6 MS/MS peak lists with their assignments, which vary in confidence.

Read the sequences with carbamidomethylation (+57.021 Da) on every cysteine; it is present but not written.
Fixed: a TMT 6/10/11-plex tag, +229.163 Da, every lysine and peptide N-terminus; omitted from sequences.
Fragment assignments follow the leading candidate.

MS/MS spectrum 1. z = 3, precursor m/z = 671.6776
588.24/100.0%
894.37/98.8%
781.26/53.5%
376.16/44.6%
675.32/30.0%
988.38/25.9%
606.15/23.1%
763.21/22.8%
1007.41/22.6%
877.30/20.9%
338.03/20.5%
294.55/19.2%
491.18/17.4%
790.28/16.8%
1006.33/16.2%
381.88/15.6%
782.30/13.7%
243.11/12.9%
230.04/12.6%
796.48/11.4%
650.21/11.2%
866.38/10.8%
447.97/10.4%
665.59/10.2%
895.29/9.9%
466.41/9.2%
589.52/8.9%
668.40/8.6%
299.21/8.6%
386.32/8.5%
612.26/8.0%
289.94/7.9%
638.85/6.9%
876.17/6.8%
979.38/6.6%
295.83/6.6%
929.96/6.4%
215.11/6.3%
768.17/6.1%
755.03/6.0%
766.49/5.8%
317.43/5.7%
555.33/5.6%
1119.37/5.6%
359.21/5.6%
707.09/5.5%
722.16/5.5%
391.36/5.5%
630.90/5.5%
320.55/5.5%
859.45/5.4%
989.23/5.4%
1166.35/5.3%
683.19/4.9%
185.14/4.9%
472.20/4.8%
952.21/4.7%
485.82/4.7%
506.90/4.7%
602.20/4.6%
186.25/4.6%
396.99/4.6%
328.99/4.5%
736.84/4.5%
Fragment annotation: 294.55 y3(2+); 338.03 y4(2+); 359.21 y1-17; 376.16 y1; 491.18 y2; 588.24 y3; 612.26 b9(2+); 650.21 b4-18; 665.59 precursor-18(3+); 675.32 y4; 683.19 b5-98; 763.21 b5-18; 781.26 b5; 782.30 b5 M+1; 790.28 y5; 866.38 a6; 877.30 y6; 894.37 b6; 895.29 b6 M+1; 988.38 y7-18; 989.23 y7-18 M+1; 1006.33 y7; 1007.41 b7; 1119.37 y8
Peptide matches:
  SS(+79.97)PSLLIESDSPDK (confidence 85%)
  S(+79.97)SPSLLIESDSPDK (confidence 15%)
Too few site-determining ions to place the modification firmly.
Order taken from the database: S1-L5

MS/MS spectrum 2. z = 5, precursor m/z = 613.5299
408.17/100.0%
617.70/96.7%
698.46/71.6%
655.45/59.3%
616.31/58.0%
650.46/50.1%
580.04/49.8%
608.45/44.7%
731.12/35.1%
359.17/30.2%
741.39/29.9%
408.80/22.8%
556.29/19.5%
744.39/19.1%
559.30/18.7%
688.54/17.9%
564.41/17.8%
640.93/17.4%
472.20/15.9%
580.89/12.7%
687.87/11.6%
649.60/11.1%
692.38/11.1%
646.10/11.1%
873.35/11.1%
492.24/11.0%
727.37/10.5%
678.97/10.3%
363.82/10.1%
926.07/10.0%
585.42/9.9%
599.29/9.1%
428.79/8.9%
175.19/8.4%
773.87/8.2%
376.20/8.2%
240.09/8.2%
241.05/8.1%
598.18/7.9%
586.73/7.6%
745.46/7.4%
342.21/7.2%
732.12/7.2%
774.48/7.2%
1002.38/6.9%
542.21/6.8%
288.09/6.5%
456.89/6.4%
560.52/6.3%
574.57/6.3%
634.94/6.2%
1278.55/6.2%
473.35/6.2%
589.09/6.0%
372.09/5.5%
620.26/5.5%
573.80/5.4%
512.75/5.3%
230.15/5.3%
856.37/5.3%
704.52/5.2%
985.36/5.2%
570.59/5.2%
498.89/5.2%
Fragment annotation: 175.19 y1; 288.09 y2; 342.21 y3-17; 359.17 y3; 408.17 b3(2+); 456.89 b4(2+); 472.20 y4; 473.35 y4 M+1; 492.24 b5(2+); 556.29 b6(2+); 559.30 y5; 580.04 b12-98(3+); 599.29 y6-17 or y15(3+); 616.31 y6; 617.70 b13-98(3+); 650.46 b13(3+); 655.45 b14-98(3+); 698.46 b15-98(3+); 727.37 y7-17 or y13-18(2+); 731.12 b15(3+); 744.39 y7; 745.46 y7 M+1; 856.37 y8-17; 873.35 y8; 926.07 b13-98(2+) or b21(3+); 985.36 y9-17; 1002.38 y9
Peptide matches:
  KLDPAQSAS(+79.97)RENLLEEQGSIALR (confidence 50%)
  KLDPAQS(+79.97)ASRENLLEEQGSIALR (confidence 45%)
Too few site-determining ions to place the modification firmly.

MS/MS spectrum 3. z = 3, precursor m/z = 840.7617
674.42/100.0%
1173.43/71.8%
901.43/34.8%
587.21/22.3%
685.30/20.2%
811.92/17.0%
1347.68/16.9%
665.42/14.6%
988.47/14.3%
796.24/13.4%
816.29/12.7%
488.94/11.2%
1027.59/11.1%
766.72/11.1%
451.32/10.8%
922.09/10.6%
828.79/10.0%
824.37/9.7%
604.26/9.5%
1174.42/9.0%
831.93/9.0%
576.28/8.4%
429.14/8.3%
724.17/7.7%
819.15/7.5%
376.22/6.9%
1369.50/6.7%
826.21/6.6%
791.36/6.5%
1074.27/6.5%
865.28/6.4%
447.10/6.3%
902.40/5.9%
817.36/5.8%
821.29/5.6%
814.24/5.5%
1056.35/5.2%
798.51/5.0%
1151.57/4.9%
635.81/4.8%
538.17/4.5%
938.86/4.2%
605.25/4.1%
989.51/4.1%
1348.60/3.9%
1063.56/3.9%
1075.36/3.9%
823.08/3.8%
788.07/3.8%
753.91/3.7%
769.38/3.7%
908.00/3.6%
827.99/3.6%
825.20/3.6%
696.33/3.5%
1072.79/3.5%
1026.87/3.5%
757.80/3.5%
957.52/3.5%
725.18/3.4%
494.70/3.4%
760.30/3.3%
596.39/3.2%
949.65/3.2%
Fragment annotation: 376.22 y1; 451.32 y6(2+); 494.70 y7(2+); 576.28 y8(2+); 604.26 y3; 605.25 y3 M+1; 635.81 b9(2+); 665.42 y10-18(2+); 674.42 y10(2+); 685.30 b10(2+); 757.80 b11-18(2+); 766.72 b11(2+); 788.07 y12(2+); 831.93 y13(2+); 901.43 y6; 988.47 y7; 989.51 y7 M+1; 1056.35 b7-18; 1074.27 b7; 1151.57 y8; 1173.43 b8; 1174.42 b8 M+1; 1347.68 y10; 1348.60 y10 M+1; 1369.50 b10
Peptide matches:
  SLS(+79.97)M(+15.99)DSQVPVYSPSIDLK (confidence 60%)
  SLSM(+15.99)DS(+79.97)QVPVYSPSIDLK (confidence 25%)
  S(+79.97)LSM(+15.99)DSQVPVYSPSIDLK (confidence 15%)
Too few site-determining ions to place the modification firmly.

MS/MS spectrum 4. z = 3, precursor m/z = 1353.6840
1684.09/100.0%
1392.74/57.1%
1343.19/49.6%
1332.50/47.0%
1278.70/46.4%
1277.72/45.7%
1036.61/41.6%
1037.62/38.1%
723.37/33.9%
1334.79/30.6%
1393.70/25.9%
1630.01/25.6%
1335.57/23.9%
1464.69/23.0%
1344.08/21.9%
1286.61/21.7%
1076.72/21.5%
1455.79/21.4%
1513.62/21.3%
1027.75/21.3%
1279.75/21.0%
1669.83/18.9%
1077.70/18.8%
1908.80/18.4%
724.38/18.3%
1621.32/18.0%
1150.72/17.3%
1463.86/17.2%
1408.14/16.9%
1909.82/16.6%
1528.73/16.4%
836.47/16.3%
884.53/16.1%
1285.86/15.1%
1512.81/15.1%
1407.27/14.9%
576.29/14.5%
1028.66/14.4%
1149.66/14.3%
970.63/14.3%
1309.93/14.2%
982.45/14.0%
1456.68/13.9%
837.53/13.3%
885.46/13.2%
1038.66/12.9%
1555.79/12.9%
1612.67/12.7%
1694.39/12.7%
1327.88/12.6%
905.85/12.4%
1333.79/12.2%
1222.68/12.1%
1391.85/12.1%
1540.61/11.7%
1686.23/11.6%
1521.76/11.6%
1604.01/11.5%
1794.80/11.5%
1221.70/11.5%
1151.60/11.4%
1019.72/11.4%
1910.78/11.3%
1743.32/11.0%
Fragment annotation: 576.29 y3; 723.37 y4; 724.38 y4 M+1; 836.47 y5; 884.53 b4-18; 1027.75 b14-98(2+); 1036.61 y7; 1076.72 y17(2+) or b14(2+); 1149.66 y8; 1221.70 b17-98(2+); 1277.72 y10; 1285.86 b18-98(2+); 1334.79 b18(2+); 1391.85 y11 or b19(2+); 1455.79 b21(2+); 1464.69 b9; 1555.79 b23(2+); 1612.67 b24(2+); 1794.80 b11
Peptide matches:
  KLSDFGQETS(+79.97)YIEDNCNQNGAISLIFSLK (confidence 50%)
  KLS(+79.97)DFGQETSYIEDNCNQNGAISLIFSLK (confidence 30%)
  KLSDFGQET(+79.97)SYIEDNCNQNGAISLIFSLK (confidence 20%)
Too few site-determining ions to place the modification firmly.

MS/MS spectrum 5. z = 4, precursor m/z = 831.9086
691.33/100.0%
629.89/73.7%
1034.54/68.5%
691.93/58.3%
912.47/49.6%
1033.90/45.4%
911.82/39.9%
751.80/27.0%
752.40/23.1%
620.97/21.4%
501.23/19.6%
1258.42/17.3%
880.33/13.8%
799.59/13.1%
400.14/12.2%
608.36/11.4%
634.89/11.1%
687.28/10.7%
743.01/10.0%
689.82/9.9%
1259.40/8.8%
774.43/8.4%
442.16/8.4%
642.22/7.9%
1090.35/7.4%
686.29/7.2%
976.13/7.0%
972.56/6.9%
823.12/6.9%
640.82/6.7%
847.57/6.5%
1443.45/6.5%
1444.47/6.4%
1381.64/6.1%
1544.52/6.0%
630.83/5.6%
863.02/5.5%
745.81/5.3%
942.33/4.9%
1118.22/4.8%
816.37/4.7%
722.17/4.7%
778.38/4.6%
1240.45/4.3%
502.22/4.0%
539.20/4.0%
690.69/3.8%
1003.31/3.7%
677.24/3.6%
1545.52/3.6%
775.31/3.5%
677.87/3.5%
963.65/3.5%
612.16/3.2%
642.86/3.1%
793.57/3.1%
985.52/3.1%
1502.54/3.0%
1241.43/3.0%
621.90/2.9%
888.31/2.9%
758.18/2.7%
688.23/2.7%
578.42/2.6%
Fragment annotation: 400.14 y3; 501.23 y4; 612.16 y5-18; 629.89 y12(2+); 634.89 b7(2+); 642.22 b8-98(2+); 687.28 y6; 688.23 y6 M+1; 691.33 b8(2+) or b9-98(2+); 743.01 y14-18(2+); 751.80 y14(2+); 774.43 y7; 775.31 y7 M+1; 816.37 y15(2+); 847.57 b11(2+); 863.02 b12-98(2+); 880.33 y16(2+); 888.31 y8; 911.82 b12(2+) or b13-98(2+); 972.56 y18(2+); 1003.31 y9; 1033.90 b14(2+); 1090.35 y10; 1118.22 b16(2+); 1240.45 y12-18; 1258.42 y12; 1259.40 y12 M+1; 1381.64 b8; 1502.54 y14
Peptide matches:
  SKS(+79.97)EANLIPSQEPFPASDNSGETPQR (confidence 65%)
  S(+79.97)KSEANLIPSQEPFPASDNSGETPQR (confidence 35%)
Too few site-determining ions to place the modification firmly.

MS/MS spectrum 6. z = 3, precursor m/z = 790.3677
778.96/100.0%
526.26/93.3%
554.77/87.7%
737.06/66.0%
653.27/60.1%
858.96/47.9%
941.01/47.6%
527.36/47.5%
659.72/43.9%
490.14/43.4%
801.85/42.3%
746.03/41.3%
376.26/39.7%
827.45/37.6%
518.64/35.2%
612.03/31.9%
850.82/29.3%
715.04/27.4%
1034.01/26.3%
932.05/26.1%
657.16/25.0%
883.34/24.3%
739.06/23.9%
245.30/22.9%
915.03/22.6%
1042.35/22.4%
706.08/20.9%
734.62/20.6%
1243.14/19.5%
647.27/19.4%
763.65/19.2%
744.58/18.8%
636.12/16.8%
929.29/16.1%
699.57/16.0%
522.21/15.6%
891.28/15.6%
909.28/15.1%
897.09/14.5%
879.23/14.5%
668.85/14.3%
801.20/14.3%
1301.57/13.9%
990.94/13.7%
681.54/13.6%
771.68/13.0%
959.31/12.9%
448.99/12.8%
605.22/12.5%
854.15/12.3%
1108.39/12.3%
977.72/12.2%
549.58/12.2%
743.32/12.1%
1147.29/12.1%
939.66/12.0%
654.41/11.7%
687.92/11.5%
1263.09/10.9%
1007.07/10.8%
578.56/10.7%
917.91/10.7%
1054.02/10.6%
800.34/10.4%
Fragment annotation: 376.26 y1; 490.14 y2; 526.26 y7(2+); 554.77 y8(2+); 612.03 y9(2+); 647.27 b3; 653.27 y3; 654.41 y3 M+1; 659.72 b9(2+); 687.92 b11-98(2+); 737.06 y11(2+) or b11(2+); 800.34 y4; 858.96 b13(2+); 879.23 b5-18; 891.28 b14-98(2+); 1042.35 b6-18; 1108.39 y8; 1147.29 b7
Peptide matches:
  SYS(+79.97)YSYSNGPGPFYNK (confidence 50%)
  S(+79.97)YSYSYSNGPGPFYNK (confidence 25%)
  SYSYS(+79.97)YSNGPGPFYNK (confidence 15%)
Too few site-determining ions to place the modification firmly.

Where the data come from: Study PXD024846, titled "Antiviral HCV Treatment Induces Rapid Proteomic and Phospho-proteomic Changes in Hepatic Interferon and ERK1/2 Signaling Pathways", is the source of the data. This sample is of Homo sapiens origin. Which instrument? Orbitrap Fusion. MS2 resolution: low (0.5 m/z tolerance).